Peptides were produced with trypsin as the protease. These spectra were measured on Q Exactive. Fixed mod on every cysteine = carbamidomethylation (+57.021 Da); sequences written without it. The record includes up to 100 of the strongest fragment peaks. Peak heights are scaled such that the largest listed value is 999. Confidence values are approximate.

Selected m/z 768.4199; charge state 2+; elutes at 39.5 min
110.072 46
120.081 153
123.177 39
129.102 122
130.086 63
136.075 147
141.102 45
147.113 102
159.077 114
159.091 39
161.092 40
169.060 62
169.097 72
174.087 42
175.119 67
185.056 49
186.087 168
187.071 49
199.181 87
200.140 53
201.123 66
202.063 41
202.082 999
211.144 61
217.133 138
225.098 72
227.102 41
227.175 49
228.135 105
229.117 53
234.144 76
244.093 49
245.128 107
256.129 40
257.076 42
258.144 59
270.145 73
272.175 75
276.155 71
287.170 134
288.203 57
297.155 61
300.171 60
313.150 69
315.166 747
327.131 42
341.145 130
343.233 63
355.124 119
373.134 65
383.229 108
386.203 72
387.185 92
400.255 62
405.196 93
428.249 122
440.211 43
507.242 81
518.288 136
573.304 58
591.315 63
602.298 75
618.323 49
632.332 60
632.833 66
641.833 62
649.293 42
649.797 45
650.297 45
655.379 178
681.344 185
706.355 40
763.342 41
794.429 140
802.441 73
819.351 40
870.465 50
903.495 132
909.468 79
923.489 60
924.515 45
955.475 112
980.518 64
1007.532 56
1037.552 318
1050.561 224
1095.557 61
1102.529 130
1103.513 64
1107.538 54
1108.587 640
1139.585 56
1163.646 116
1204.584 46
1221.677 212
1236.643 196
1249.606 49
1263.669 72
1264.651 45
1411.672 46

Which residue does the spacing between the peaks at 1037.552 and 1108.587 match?
They sit 71.035 apart, and that matches alanine (A) (residue mass 71.037).

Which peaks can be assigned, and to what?
147.113 → y1
276.155 → y2
405.196 → y3
681.344 → y5
794.429 → y6
1037.552 → y9
1108.587 → y10
1221.677 → y11
202.082 → b2
315.166 → b3
428.249 → b4
129.102 → y1-H2O
130.086 → y1-NH3
258.144 → y2-H2O
387.185 → y3-H2O
185.056 → b2-NH3
297.155 → b3-H2O
174.087 → a2
287.170 → a3
400.255 → a4
199.181 → int(LI-CO)
200.140 → int(NL-CO)
227.175 → int(LI)
228.135 → int(NL)
136.075 → imm Y

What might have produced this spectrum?
SNLIAGSVLYIEEK - 99%

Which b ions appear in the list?
b2, b3 and b4.

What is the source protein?
Prenylcysteine oxidase 1 (PCYOX1, A0A8C0QQV5), residues 267 to 280.

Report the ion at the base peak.
Peak m/z 202.082 -> b2: the first 2 residues (SN), charge 1+.